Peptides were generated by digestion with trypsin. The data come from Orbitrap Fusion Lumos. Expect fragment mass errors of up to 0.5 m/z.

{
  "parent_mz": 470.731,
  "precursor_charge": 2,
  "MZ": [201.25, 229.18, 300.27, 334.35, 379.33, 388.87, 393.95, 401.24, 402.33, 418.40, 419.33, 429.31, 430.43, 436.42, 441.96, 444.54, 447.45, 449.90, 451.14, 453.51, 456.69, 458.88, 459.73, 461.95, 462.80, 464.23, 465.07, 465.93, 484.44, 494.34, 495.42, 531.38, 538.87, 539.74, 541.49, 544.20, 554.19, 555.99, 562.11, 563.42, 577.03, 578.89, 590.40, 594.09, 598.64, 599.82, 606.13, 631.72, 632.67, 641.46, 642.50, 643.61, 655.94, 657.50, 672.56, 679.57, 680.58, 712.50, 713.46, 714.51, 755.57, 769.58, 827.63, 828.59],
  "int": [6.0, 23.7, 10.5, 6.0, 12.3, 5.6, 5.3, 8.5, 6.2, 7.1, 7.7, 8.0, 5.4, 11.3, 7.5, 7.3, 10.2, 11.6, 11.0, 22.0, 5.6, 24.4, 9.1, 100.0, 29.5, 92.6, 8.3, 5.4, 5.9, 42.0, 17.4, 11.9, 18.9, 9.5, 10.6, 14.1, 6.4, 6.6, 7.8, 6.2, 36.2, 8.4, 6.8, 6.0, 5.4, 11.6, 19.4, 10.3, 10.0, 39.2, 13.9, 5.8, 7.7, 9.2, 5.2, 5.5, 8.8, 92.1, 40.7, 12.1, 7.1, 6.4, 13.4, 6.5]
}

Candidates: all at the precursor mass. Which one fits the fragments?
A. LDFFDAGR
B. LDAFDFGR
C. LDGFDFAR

Answer B: LDAFDFGR.

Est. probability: 0.99
Fragment assignments:
201.25  a2
229.18  b2
300.27  b3
379.33  y3
419.33  a4
429.31  b4-H2O
447.45  b4
461.95  p-H2O++
494.34  y4
495.42  y4 iso1
641.46  y5
642.50  y5 iso1
712.50  y6
713.46  y6 iso1
827.63  y7
828.59  y7 iso1